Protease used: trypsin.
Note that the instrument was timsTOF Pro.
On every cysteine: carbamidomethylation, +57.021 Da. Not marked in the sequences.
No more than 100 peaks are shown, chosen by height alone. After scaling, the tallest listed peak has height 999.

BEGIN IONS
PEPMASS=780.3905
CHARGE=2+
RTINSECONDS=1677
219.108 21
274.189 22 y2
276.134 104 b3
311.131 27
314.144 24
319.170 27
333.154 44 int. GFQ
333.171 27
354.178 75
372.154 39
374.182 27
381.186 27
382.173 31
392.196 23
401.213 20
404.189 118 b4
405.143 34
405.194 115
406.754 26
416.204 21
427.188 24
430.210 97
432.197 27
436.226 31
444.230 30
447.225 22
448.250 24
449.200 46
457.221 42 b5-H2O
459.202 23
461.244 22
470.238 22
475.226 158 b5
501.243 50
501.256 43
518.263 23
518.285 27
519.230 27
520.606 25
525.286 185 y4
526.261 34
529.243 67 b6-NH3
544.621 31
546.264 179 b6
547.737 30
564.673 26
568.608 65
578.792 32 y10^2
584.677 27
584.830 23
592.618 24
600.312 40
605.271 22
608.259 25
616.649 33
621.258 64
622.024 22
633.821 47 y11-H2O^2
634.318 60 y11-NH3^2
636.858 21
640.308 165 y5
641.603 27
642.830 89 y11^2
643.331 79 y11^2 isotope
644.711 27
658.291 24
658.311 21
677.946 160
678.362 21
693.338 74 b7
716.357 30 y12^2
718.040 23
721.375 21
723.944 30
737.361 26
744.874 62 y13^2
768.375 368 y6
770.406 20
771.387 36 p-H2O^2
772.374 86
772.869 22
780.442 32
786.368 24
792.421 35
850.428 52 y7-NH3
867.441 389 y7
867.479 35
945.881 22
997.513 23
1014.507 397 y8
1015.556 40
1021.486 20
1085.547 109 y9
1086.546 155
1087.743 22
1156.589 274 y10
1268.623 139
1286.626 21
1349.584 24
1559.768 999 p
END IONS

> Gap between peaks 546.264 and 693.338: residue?
A gap of 147.074 fits phenylalanine (F), residue mass 147.068.

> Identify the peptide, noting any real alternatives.
AGFQAAFVQDNHVR, 99%

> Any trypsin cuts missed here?
None present.

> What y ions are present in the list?
y2, y4, y5, y6, y7, y8, y9, y10, y11, y12 and y13.

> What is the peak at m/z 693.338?
The annotation at m/z 693.338 is b7, which stands for the first 7 residues (AGFQAAF), charge 1+.